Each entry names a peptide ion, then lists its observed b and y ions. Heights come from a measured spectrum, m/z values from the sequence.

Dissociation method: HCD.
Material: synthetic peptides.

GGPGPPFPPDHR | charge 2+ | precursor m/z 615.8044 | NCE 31
175.119 / 14 "y1" | 212.103 / 11 "b3" | 269.124 / 26 "b4" | 312.178 / 87 "y2"
366.177 / 19 "b5" | 384.693 / 1 "y6^2+" | 427.205 / 2 "y3" | 433.219 / 7 "y7^2+"
463.230 / 3 "b6" | 481.746 / 100 "y8^2+" | 510.257 / 8 "y9^2+" | 524.258 / 9 "y4"
558.783 / 39 "y10^2+" | 587.294 / 6 "y11^2+" | 610.298 / 24 "b7" | 621.310 / 74 "y5"
707.351 / 2 "b8" | 768.379 / 10 "y6" | 865.432 / 61 "y7" | 919.431 / 3 "b10"
962.484 / 38 "y8" | 1019.506 / 21 "y9" | 1056.490 / 2 "b11"

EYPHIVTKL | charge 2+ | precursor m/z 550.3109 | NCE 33
132.102 / 17 "y1" | 260.197 / 27 "y2" | 293.113 / 16 "b2" | 355.732 / 36 "y6^2+"
361.245 / 15 "y3" | 390.166 / 2 "b3" | 404.258 / 100 "y7^2+" | 460.313 / 21 "y4"
484.764 / 16 "b8^2+" | 485.790 / 5 "y8^2+" | 527.225 / 14 "b4" | 573.397 / 28 "y5"
640.309 / 14 "b5" | 710.456 / 22 "y6" | 739.377 / 11 "b6" | 807.509 / 60 "y7"
840.425 / 7 "b7" | 968.520 / 7 "b8"

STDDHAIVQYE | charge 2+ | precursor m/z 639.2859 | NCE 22
148.060 / 24 "y1" | 189.087 / 2 "b2" | 304.114 / 1 "b3" | 311.124 / 100 "y2"
370.664 / 1 "b7^2+" | 419.141 / 1 "b4" | 420.198 / 2 "b8^2+" | 439.182 / 20 "y3"
484.228 / 25 "b9^2+" | 487.733 / 1 "y8^2+" | 538.251 / 13 "y4" | 556.200 / 2 "b5"
565.759 / 33 "b10^2+" | 627.237 / 7 "b6" | 651.335 / 1 "y5" | 740.321 / 34 "b7"
839.389 / 42 "b8" | 967.448 / 88 "b9" | 974.458 / 1 "y8" | 1089.485 / 2 "y9"
1130.511 / 12 "b10"

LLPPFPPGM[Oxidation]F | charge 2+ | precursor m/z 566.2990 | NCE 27
166.086 / 100 "y1" | 227.175 / 15 "b2" | 467.196 / 14 "y4" | 564.249 / 54 "y5"
568.349 / 7 "b5" | 905.423 / 28 "y8" | 966.512 / 12 "b9"

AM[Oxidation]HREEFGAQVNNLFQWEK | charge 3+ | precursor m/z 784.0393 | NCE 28
147.113 / 14 "y1" | 276.155 / 7 "y2" | 385.666 / 8 "b6^2+" | 459.200 / 10 "b7^2+"
462.235 / 23 "y3" | 487.711 / 32 "b8^2+" | 523.230 / 43 "b9^2+" | 587.259 / 100 "b10^2+"
590.293 / 17 "y4" | 636.793 / 22 "b11^2+" | 641.282 / 3 "b5" | 693.815 / 15 "b12^2+"
737.362 / 38 "y5" | 750.836 / 19 "b13^2+" | 770.325 / 10 "b6" | 807.378 / 12 "b14^2+"
850.446 / 17 "y6" | 880.912 / 4 "b15^2+" | 917.393 / 9 "b7" | 944.942 / 7 "b16^2+"
964.489 / 24 "y7" | 974.415 / 11 "b8" | 1037.981 / 3 "b17^2+" | 1045.452 / 40 "b9"
1066.519 / 7 "y17^2+" | 1078.532 / 63 "y8" | 1173.511 / 17 "b10" | 1177.600 / 24 "y9"
1272.579 / 10 "b11" | 1305.659 / 6 "y10"

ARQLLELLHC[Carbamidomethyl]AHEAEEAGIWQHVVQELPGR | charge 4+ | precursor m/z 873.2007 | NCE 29
175.119 / 14 "y1" | 329.193 / 43 "y3" | 356.211 / 5 "b6^2+" | 442.277 / 25 "y4"
517.791 / 29 "y9^2+" | 537.825 / 11 "b9^2+" | 571.320 / 14 "y5" | 617.840 / 16 "b10^2+"
653.358 / 20 "b11^2+" | 657.995 / 8 "b17^3+" | 674.860 / 24 "y11^2+" | 677.002 / 22 "b18^3+"
699.378 / 36 "y6" | 711.415 / 8 "b6" | 714.697 / 7 "b19^3+" | 721.888 / 16 "b12^2+"
729.031 / 11 "y19^3+" | 759.912 / 8 "y13^2+" | 786.409 / 31 "b13^2+" | 795.431 / 6 "y14^2+"
798.447 / 100 "y7" | 819.409 / 12 "b21^3+" | 821.928 / 13 "b14^2+" | 824.499 / 7 "b7"
851.740 / 13 "y22^3+" | 865.096 / 33 "b22^3+" | 886.449 / 15 "b15^2+" | 889.435 / 13 "y23^3+"
897.515 / 46 "y8" | 898.119 / 38 "b23^3+" | 924.474 / 7 "y16^2+" | 931.141 / 11 "b24^3+"
937.583 / 19 "b8" | 950.970 / 15 "b16^2+" | 959.992 / 15 "y17^2+" | 1015.000 / 36 "b18^2+"
1016.842 / 12 "b26^3+" | 1024.513 / 16 "y18^2+" | 1034.574 / 38 "y9" | 1045.533 / 19 "y27^3+"
1054.536 / 15 "b27^3+" | 1071.542 / 45 "b19^2+" | 1093.043 / 12 "y19^2+" | 1128.561 / 10 "y20^2+"
1162.633 / 15 "y10" | 1164.581 / 16 "b20^2+" | 1228.611 / 18 "b21^2+"

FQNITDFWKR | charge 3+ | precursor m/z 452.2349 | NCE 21
175.119 / 3 "y1" | 245.150 / 1 "y3^2+" | 276.134 / 24 "b2" | 303.214 / 2 "y2"
318.684 / 9 "y4^2+" | 376.198 / 3 "y5^2+" | 390.177 / 4 "b3" | 426.722 / 11 "y6^2+"
483.264 / 12 "y7^2+" | 489.293 / 3 "y3" | 503.261 / 3 "b4" | 540.285 / 100 "y8^2+"
604.309 / 18 "b5" | 604.315 / 18 "y9^2+" | 636.362 / 4 "y4" | 719.336 / 1 "b6"
751.389 / 4 "y5" | 852.436 / 15 "y6"

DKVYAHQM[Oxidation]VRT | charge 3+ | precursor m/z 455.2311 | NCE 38
120.066 / 100 "y1" | 244.129 / 67 "b2" | 276.167 / 16 "y2" | 343.198 / 53 "b3"
375.235 / 18 "y3" | 394.198 / 33 "y6^2+" | 429.716 / 24 "y7^2+" | 511.248 / 16 "y8^2+"
522.270 / 17 "y4" | 650.329 / 33 "y5" | 787.388 / 10 "y6" | 858.425 / 9 "y7"